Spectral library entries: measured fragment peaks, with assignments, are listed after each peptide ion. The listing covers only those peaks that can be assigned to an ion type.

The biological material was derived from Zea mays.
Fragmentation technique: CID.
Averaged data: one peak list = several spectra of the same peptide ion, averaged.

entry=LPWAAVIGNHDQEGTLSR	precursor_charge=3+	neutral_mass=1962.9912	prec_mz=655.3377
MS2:
(284.135 9%) <PW internal>
(355.169 8%) <PWA internal>
(397.217 8%) <b3+>
(468.253 9%) <b4+>
(521.741 7%) <y9++>
(533.295 10%) <y5+>
(585.283 9%) <y16+++>
(607.271 15%) <y11++>
(617.634 100%) <y17+++>
(638.356 9%) <b6+>
(649.655 12%) <precursor-NH3+++>
(662.336 9%) <y6+>
(663.813 24%) <y12++>
(713.347 20%) <y13++>
(748.864 34%) <y14++>
(749.366 36%) <y14++ iso1>
(784.383 54%) <y15++>
(790.394 13%) <y7+>
(868.911 7%) <y16-NH3++>
(877.421 46%) <y16++>
(905.419 17%) <y8+>
(925.951 13%) <y17++>
(1213.539 7%) <y11+>
Probability correct: 99%

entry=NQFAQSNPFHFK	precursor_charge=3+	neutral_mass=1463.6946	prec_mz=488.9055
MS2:
(212.097 5%) <NP internal>
(294.170 5%) <y2+>
(338.178 19%) <y5++>
(382.180 7%) <PFH internal>
(431.233 21%) <y3+>
(443.192 13%) <b4-H2O+>
(461.209 15%) <b4+>
(502.746 9%) <y8++>
(503.255 7%) <y8++ iso1>
(538.261 5%) <y9++>
(578.297 22%) <y4+>
(611.788 10%) <y10++>
(667.304 6%) <y11-NH3++>
(675.351 100%) <y5+>
(772.368 5%) <y6-NH3+>
(789.390 16%) <y6+>
(876.417 21%) <y7+>
(987.455 5%) <y8-NH3+>
(1075.536 5%) <y9+>
Probability correct: 99%